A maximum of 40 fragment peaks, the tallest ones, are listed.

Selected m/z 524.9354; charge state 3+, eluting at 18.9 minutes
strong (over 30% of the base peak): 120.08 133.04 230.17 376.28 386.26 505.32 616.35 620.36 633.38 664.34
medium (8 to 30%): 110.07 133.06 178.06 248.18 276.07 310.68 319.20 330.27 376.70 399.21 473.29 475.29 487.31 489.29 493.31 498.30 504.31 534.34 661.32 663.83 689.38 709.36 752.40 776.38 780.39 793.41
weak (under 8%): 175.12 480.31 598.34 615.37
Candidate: FK[+229.1629]DC[+57.0215]C[+57.0215]QEK[+229.1629], confident
PTMs: a TMT 6/10/11-plex tag on K2, carbamidomethylation on C4, carbamidomethylation on C5 and a TMT 6/10/11-plex tag on K8; Error: +0.1 ppm; Backbone bonds with an ion: 5 of 7; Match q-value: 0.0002
Labelled peaks: 120.08 is imm F; 133.04 is imm C(cam); 230.17 is tag ion; 276.07 is DC[+57.0215] internal; 310.68 is b3^2; 376.28 is y1; 473.29 is K[+229.1629]D internal; 487.31 is y2-18; 505.32 is y2; 615.37 is y3-18; 616.35 is y3-17; 620.36 is b3; 633.38 is y3; 752.40 is a4; 776.38 is y4-17; 780.39 is b4; 793.41 is y4

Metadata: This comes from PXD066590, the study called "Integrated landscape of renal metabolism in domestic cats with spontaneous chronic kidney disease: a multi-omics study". The specimen is from Felis catus. Conditions of this sample: material: kidney medulla. Enzyme: trypsin. Acquired on Orbitrap Fusion Lumos.